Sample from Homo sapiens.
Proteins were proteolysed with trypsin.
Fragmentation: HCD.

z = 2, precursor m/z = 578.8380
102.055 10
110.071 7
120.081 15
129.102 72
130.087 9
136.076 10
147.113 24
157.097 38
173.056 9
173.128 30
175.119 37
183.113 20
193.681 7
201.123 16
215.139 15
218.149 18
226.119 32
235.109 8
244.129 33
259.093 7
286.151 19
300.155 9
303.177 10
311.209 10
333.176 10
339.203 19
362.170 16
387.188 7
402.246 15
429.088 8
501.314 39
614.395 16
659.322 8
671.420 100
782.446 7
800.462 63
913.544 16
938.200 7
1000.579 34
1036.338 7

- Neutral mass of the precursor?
  Multiplying (m/z − 1.00728) by 2 gives a neutral mass of 1155.661 Da.

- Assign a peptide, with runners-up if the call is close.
  1. [Carbamyl]-LSLEGIVVQR, probability 99%

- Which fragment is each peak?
  175.119 is y1 +R; 303.177 is y2 +Q; 402.246 is y3 +V; 501.314 is y4 +V; 614.395 is y5 +I; 671.420 is y6 +G; 800.462 is y7 +E; 913.544 is y8 +L; 1000.579 is y9 +S; 157.097 is b1 +[Carbamyl]-L; 244.129 is b2 +S; 286.151 is y2-NH3; 782.446 is y7-H2O; 226.119 is b2-H2O; 339.203 is b3-H2O; 129.102 is a1; 173.128 is internal SL-CO; 183.113 is internal SL-H2O; 201.123 is internal SL; 300.155 is internal LEG; 387.188 is internal SLEG; 102.055 is E immonium

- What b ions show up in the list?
  b1 and b2.

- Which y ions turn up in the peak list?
  y1, y2, y3, y4, y5, y6, y7, y8 and y9.